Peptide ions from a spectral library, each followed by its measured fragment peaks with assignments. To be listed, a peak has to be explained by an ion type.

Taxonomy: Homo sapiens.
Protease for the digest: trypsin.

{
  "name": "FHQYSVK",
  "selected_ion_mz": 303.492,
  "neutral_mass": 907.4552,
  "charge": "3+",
  "mzs": [101.071, 110.071, 120.081, 129.102, 130.086, 136.076, 147.113, 159.113, 167.110, 187.107, 228.170, 246.181, 257.139, 285.134, 333.212, 381.199, 395.180, 396.164, 413.192, 496.276, 516.220, 559.229, 646.262],
  "intensities": [4, 25, 100, 40, 43, 61, 58, 18, 2, 4, 2, 14, 7, 47, 19, 4, 2, 4, 23, 3, 2, 3, 2],
  "label": ["immonium Q", "immonium H", "immonium F", "y1-H2O+", "y1-NH3+", "immonium Y", "y1+", "SV-CO internal", "y3++", "SV internal", "y2-H2O+", "y2+", "a2+", "b2+", "y3+", "y6++", "b3-H2O+", "b3-NH3+", "b3+", "y4+", "HQYS internal", "b4-NH3+", "b5-NH3+"]
}
Match probability: 99%

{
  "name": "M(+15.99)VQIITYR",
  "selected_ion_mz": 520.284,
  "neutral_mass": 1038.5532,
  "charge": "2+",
  "mzs": [101.071, 136.075, 158.092, 175.118, 183.112, 219.116, 242.150, 247.110, 311.170, 321.155, 338.182, 375.168, 388.225, 422.202, 439.228, 488.286, 552.313, 665.396, 775.445, 776.428, 793.455, 892.521],
  "intensities": [12, 20, 5, 29, 11, 100, 6, 16, 14, 8, 10, 27, 9, 7, 29, 5, 45, 55, 10, 18, 99, 12],
  "label": ["immonium Q", "immonium Y", "y1-NH3+", "y1+", "b2-CH4SO+", "a2+", "QI internal", "b2+", "b3-CH4SO+", "y2-NH3+", "y2+", "b3+", "y6-H2O++", "y3-NH3+", "y3+", "precursor-CH4SO++", "y4+", "y5+", "y6-H2O+", "y6-NH3+", "y6+", "y7+"]
}
Match probability: 99%